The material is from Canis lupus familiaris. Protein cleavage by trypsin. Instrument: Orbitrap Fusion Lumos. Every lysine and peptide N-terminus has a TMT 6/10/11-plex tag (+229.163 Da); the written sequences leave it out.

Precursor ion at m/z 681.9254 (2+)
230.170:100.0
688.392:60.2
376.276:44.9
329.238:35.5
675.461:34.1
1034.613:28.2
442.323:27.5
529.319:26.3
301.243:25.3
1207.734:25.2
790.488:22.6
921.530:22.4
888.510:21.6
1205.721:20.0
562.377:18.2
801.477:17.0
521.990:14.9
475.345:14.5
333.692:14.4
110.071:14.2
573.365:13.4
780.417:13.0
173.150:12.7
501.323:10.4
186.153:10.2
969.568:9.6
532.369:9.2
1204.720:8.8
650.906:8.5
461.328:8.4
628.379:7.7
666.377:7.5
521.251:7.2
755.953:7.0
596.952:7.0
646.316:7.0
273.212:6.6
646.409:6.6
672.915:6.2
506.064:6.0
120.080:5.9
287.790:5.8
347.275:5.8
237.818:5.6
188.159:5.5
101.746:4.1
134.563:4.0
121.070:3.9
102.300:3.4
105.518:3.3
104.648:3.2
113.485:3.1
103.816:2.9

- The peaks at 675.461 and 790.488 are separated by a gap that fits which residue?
  Observed difference: 115.027. Matching residue: aspartate (D). Residue mass: 115.027.

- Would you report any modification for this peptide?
  No modifications to list.

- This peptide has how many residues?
  A total of 8 residues.

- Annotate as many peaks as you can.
  y1 376.276; y2 475.345; y3 562.377; y4 675.461; y5 790.488; y6 921.530; y7 1034.613; b1 329.238; b2 442.323; b3 573.365; b4 688.392; b5 801.477; b6 888.510; b7-H2O 969.568; a1 301.243; precursor-H2O(2+) 672.915; cleaved tag 230.170

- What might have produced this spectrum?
  VLMDISVK, probability 99%